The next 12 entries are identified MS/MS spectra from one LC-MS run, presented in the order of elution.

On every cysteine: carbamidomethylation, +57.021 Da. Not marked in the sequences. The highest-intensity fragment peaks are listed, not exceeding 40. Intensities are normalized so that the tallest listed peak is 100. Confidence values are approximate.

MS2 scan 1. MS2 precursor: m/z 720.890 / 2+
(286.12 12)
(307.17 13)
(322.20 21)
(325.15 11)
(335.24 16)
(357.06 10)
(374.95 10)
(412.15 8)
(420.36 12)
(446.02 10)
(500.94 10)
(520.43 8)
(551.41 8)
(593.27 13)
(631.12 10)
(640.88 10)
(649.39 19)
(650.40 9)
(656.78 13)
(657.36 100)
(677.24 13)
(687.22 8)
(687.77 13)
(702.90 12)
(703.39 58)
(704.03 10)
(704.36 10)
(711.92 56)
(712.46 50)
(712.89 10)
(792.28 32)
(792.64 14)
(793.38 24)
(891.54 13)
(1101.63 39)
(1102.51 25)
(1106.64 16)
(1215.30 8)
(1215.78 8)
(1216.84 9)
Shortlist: {"KPNPLVGGGGGTASTK": "fairly confident"}
Matched intensity: 36% | Cleavages seen: 5 of 15 | Protein's organism: Prymnesium parvum | Neutral mass: 1439.765 Da
Ion assignments: 335.24 is y3 | 792.28 is y10 | 891.54 is y11 | 1101.63 is y13 | 551.41 is y13++ | 1215.78 is y14 | 649.39 is b6 | 1106.64 is b13 | 322.20 is b3-H2O | 420.36 is b4-NH3 | 711.92 is p-H2O++ | 650.40 is b6 13C | 1102.51 is y13 13C

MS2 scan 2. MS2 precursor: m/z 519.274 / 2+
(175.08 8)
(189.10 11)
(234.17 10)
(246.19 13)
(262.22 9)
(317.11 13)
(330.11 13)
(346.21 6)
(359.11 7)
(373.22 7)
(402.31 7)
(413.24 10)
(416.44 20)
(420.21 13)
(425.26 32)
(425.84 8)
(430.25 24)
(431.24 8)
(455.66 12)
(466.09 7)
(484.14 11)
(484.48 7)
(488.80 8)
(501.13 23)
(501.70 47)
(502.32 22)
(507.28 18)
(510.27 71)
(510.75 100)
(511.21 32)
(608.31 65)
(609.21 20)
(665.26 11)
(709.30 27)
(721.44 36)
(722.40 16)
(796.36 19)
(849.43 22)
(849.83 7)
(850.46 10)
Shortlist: {"TSQLTSSVSK": "confident"}
Matched intensity: 49% | Cleavages seen: 6 of 9 | Protein's organism: Prymnesium parvum | Neutral mass: 1036.533 Da
Ion assignments: 234.17 is y2 | 420.21 is y4 | 507.28 is y5 | 608.31 is y6 | 721.44 is y7 | 849.43 is y8 | 425.26 is y8++ | 189.10 is b2 | 317.11 is b3 | 430.25 is b4 | 413.24 is b4-NH3 | 510.75 is p-H2O++ | 431.24 is b4 13C | 609.21 is y6 13C | 722.40 is y7 13C

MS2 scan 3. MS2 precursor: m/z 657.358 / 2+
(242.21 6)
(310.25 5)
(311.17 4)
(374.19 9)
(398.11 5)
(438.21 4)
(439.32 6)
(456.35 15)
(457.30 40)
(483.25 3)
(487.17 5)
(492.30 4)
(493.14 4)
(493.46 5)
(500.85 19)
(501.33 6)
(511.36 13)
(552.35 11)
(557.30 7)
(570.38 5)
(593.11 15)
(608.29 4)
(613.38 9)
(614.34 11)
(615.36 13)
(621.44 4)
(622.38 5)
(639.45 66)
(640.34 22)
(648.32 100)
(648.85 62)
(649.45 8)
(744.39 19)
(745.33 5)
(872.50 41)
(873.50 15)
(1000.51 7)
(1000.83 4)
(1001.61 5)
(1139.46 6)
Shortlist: {"EAIKQEQIAQR": "confident"}
Matched intensity: 46% | Cleavages seen: 9 of 10 | Protein's organism: Prymnesium parvum | Neutral mass: 1312.701 Da
Ion assignments: 374.19 is y3 | 487.17 is y4 | 615.36 is y5 | 744.39 is y6 | 872.50 is y7 | 1000.51 is y8 | 500.85 is y8++ | 557.30 is y9++ | 593.11 is y10++ | 570.38 is b5 | 1139.46 is b10 | 552.35 is b5-H2O | 648.32 is p-H2O++ | 745.33 is y6 13C | 873.50 is y7 13C

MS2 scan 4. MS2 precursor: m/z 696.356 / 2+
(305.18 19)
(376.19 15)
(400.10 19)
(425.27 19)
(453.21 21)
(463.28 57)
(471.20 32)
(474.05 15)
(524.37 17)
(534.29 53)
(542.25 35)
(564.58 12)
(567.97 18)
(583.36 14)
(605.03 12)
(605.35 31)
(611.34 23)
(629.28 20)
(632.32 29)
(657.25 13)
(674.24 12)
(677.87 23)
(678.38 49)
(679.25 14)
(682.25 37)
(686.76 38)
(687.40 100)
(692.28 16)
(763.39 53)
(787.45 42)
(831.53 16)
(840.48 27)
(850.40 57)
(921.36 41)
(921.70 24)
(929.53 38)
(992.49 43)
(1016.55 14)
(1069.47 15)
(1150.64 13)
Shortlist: {"AAVSAAASASAASASAK": "confident"}
Matched intensity: 71% | Cleavages seen: 11 of 16 | Protein's organism: Prymnesium parvum | Neutral mass: 1390.697 Da
Ion assignments: 305.18 is y3 | 376.19 is y4 | 463.28 is y5 | 534.29 is y6 | 605.35 is y7 | 692.28 is y8 | 763.39 is y9 | 850.40 is y10 | 921.36 is y11 | 992.49 is y12 | 1150.64 is y14 | 400.10 is b5 | 471.20 is b6 | 542.25 is b7 | 629.28 is b8 | 787.45 is b10 | 929.53 is b12 | 1016.55 is b13 | 674.24 is y8-H2O | 453.21 is b6-H2O | 524.37 is b7-H2O | 611.34 is b8-H2O | 840.48 is b11-H2O | 1069.47 is b14-H2O | 687.40 is p-H2O++

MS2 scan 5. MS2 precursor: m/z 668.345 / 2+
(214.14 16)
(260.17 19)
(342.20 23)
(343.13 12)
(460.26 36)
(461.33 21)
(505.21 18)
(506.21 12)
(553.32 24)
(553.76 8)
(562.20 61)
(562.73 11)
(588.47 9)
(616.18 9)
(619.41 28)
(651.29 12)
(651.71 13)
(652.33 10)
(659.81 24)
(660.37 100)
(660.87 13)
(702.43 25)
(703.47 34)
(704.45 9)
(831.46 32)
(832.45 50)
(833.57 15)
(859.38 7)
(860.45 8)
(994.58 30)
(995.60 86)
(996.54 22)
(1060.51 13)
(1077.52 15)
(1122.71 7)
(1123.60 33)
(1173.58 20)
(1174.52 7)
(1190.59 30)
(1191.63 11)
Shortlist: {"VNQYENQSLIK": "confident"}
Matched intensity: 30% | Cleavages seen: 7 of 10 | Protein's organism: Prymnesium parvum | Neutral mass: 1334.675 Da
Ion assignments: 260.17 is y2 | 460.26 is y4 | 588.47 is y5 | 702.43 is y6 | 831.46 is y7 | 994.58 is y8 | 1122.71 is y9 | 562.20 is y9++ | 214.14 is b2 | 342.20 is b3 | 505.21 is b4 | 859.38 is b7-NH3

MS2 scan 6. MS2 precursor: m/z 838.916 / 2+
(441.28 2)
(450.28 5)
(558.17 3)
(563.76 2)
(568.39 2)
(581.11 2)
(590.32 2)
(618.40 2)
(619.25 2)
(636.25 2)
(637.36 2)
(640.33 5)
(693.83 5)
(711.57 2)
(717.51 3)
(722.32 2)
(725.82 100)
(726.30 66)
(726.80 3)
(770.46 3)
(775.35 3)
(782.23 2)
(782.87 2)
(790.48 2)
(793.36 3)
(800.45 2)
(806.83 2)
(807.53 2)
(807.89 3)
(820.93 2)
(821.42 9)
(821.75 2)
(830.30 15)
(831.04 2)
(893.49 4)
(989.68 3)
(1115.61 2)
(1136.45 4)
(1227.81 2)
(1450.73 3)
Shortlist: {"ILPGCQDTGTAIVM(+15.99)GK": "fairly confident"}
Matched intensity: 42% | Cleavages seen: 4 of 15 | Protein's organism: Prymnesium parvum | Neutral mass: 1675.817 Da
Ion assignments: 450.28 is y4 | 893.49 is y9 | 1136.45 is y11 | 1450.73 is y14 | 725.82 is y14++ | 775.35 is y8-NH3

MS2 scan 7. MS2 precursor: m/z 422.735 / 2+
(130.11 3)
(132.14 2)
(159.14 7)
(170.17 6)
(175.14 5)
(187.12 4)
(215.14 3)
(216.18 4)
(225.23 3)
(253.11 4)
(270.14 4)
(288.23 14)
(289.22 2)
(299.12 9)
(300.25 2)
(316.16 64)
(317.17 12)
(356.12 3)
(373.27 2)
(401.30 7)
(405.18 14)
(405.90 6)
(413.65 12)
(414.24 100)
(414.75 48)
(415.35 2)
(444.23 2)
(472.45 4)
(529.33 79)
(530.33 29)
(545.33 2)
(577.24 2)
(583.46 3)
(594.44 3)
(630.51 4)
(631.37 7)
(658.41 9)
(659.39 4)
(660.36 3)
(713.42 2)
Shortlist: {"WEGALLR": "confident"}
Matched intensity: 48% | Cleavages seen: 6 of 6 | Neutral mass: 843.455 Da
Ion assignments: 175.14 is y1 | 288.23 is y2 | 401.30 is y3 | 472.45 is y4 | 529.33 is y5 | 658.41 is y6 | 316.16 is b2 | 373.27 is b3 | 444.23 is b4 | 299.12 is b2-NH3 | 413.65 is p-H2O++ | 530.33 is y5 13C | 659.39 is y6 13C

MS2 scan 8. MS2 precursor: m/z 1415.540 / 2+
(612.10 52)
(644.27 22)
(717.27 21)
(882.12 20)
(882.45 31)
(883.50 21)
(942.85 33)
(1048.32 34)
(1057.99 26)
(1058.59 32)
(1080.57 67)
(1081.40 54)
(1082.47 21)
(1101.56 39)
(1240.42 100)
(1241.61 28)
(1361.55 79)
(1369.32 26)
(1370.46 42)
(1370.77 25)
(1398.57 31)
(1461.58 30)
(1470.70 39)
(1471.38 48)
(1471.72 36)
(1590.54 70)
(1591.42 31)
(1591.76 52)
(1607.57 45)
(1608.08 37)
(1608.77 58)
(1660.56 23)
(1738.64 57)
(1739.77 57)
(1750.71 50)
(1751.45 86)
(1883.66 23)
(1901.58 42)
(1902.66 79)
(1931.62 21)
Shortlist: {"(-17.03)-QGECTASPDYMHTECPTSCGLCSAK": "fairly confident"}
Matched intensity: 51% | Cleavages seen: 9 of 24 | Protein's organism: Prymnesium parvum | Neutral mass: 2829.065 Da
Ion assignments: 882.45 is y8 | 1080.57 is y10 | 1240.42 is y11 | 1369.32 is y12 | 1470.70 is y13 | 1607.57 is y14 | 1738.64 is y15 | 1901.58 is y16 | 717.27 is b7 | 1461.58 is b13 | 1590.54 is b14 | 1750.71 is b15 | 1883.66 is y16-H2O | 612.10 is b6-H2O | 1931.62 is b17-NH3 | 883.50 is y8 13C | 1081.40 is y10 13C | 1241.61 is y11 13C | 1591.42 is b14 13C | 1739.77 is y15 13C

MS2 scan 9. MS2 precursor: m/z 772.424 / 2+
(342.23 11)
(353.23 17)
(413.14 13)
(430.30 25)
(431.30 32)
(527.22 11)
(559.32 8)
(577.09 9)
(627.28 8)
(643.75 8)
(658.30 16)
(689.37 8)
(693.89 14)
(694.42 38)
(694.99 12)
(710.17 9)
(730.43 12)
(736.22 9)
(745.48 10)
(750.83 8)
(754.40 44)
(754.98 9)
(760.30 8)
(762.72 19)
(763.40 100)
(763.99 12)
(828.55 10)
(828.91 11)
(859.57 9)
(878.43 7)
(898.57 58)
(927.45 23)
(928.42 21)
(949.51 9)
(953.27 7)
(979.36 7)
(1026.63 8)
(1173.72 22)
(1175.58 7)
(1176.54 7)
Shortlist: {"EQIFKPLNLDAAGK": "fairly confident"}
Matched intensity: 31% | Cleavages seen: 4 of 13 | Protein's organism: Prymnesium parvum | Neutral mass: 1542.833 Da
Ion assignments: 898.57 is y9 | 1026.63 is y10 | 1173.72 is y11 | 643.75 is y12++ | 353.23 is b3-H2O | 763.40 is p-H2O++

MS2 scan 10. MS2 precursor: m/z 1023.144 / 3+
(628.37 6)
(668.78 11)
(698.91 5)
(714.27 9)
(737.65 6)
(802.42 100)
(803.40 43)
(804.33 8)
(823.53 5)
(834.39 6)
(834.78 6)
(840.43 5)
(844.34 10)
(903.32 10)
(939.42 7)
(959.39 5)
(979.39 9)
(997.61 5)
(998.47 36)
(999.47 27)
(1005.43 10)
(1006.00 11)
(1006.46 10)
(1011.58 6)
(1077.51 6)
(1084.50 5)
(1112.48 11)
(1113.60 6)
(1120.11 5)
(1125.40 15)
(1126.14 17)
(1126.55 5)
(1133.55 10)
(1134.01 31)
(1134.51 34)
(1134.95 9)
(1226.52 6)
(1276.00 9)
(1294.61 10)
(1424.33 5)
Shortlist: {"APNFAPEHMSIVQQQYNNPVPADDQTR": "fairly confident"}
Matched intensity: 51% | Cleavages seen: 6 of 26 | Protein's organism: Prymnesium parvum | Neutral mass: 3066.410 Da
Ion assignments: 802.42 is y7 | 998.47 is y9 | 1112.48 is y10 | 1226.52 is y11 | 823.53 is y14++ | 1294.61 is b12 | 1134.01 is b20++ | 803.40 is y7 13C | 999.47 is y9 13C | 1113.60 is y10 13C

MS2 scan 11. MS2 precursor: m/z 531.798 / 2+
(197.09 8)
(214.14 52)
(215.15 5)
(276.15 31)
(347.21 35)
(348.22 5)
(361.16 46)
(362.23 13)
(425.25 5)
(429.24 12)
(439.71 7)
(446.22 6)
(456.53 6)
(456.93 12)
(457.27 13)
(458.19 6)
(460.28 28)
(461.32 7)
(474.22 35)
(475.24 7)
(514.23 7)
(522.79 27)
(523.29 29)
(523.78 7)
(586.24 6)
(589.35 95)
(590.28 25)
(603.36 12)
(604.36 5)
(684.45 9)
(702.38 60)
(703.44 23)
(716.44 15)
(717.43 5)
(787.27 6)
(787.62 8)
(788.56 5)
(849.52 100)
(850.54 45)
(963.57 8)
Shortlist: {"VNFIEIATR": "confident"}
Matched intensity: 88% | Cleavages seen: 7 of 8 | Protein's organism: Prymnesium parvum | Neutral mass: 1061.581 Da
Ion assignments: 276.15 is y2 | 347.21 is y3 | 460.28 is y4 | 589.35 is y5 | 702.38 is y6 | 849.52 is y7 | 425.25 is y7++ | 963.57 is y8 | 214.14 is b2 | 361.16 is b3 | 474.22 is b4 | 603.36 is b5 | 716.44 is b6 | 787.62 is b7 | 684.45 is y6-H2O | 197.09 is b2-NH3 | 457.27 is b4-NH3 | 586.24 is b5-NH3 | 446.22 is a4 | 522.79 is p-H2O++ | 362.23 is b3 13C | 461.32 is y4 13C | 475.24 is b4 13C | 590.28 is y5 13C | 604.36 is b5 13C | 703.44 is y6 13C | 717.43 is b6 13C | 788.56 is b7 13C | 850.54 is y7 13C

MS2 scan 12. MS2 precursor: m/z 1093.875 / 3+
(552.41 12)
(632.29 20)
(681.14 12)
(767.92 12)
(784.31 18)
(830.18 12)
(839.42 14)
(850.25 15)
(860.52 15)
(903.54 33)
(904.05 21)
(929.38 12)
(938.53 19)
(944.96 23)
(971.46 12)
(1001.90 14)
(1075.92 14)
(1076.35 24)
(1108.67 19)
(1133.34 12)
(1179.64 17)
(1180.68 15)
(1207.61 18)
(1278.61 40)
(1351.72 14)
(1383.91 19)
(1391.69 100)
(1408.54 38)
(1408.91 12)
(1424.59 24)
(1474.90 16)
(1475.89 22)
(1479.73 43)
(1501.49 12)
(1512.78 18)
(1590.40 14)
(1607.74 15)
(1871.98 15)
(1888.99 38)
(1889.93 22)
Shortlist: {"GRGTTTGYDQAVALPALQAGGDESLFAENNKK": "fairly confident"}
Matched intensity: 51% | Cleavages seen: 9 of 31 | Protein's organism: Prymnesium parvum | Neutral mass: 3278.603 Da
Ion assignments: 632.29 is y5 | 1179.64 is y10 | 1351.72 is y12 | 1408.54 is y13 | 1479.73 is y14 | 1607.74 is y15 | 1888.99 is y18 | 944.96 is y18++ | 1001.90 is y19++ | 1207.61 is b12 | 1278.61 is b13 | 1391.69 is b14 | 1871.98 is b19 | 1180.68 is y10 13C | 1889.93 is y18 13C

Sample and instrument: Material from Prymnesium parvum was analysed. Conditions of this sample: strain: 12B1; material: lyophilized cell pellet; extract: tryptic peptides (urea/SDS lysate). Enzyme used for proteolysis: trypsin. Spectra from Orbitrap Fusion, fragmentation method CID. The fragment scans are low resolution (about ±0.5 m/z).